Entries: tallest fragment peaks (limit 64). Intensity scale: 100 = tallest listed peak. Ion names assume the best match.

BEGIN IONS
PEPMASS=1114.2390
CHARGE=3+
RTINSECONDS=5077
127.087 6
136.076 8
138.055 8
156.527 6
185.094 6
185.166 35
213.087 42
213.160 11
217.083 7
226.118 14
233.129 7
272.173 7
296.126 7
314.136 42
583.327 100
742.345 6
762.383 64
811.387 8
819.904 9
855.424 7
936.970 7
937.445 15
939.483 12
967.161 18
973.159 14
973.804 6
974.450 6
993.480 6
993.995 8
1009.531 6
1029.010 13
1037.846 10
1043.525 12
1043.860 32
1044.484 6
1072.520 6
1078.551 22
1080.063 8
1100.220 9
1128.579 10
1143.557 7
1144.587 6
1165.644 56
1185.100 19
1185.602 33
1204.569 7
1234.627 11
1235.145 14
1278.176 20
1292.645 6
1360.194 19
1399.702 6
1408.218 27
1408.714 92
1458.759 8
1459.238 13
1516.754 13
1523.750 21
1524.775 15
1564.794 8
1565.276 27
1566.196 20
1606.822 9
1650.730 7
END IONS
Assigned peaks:
m/z 272.173: y2 +PR
m/z 1165.644: y11
m/z 583.327: y11^2+
m/z 1523.750: y15
m/z 762.383: y15^2+
m/z 819.904: y16^2+ +D
m/z 855.424: y17^2+ +A
m/z 993.480: y19^2+ +LY
m/z 1029.010: y20^2+ +A
m/z 1078.551: y21^2+ +V
m/z 1185.100: y23^2+ +NV
m/z 1234.627: y24^2+ +V
m/z 1408.218: y27^2+ +PYS
m/z 1564.794: y30^2+ +PDT
m/z 213.160: b2 +LV
m/z 1185.602: b11
m/z 811.387: y16-NH3^2+
m/z 1399.702: y27-NH3^2+
m/z 185.166: a2
m/z 185.094: internal PS
m/z 213.087: internal PD
m/z 217.083: internal DT
m/z 296.126: internal PDT-H2O
m/z 314.136: internal PDT
m/z 136.076: immonium Y
Possible sequences:
1. LVPDTPYSVNVVALYADGEGDPSPGQGRTLPR (confidence 90%)
Formula: C147H230N40O49 | Share of listed intensity explained: 53% | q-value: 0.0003 | Protein: Collagen alpha-1(XII) chain isoform X1 (COL12A1, A0ABM5GDJ7) | Protein positions: 1998-2029 | Taxon: Pogona vitticeps | Observed mass: 3339.695 Da

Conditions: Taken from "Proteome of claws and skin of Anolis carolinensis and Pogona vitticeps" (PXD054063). Species listed for the study: Anolis carolinensis and Pogona vitticeps. The sample: material: back skin. Digestion: trypsin. The mass spectrometer used was Orbitrap Exploris 480, with HCD as the fragmentation method.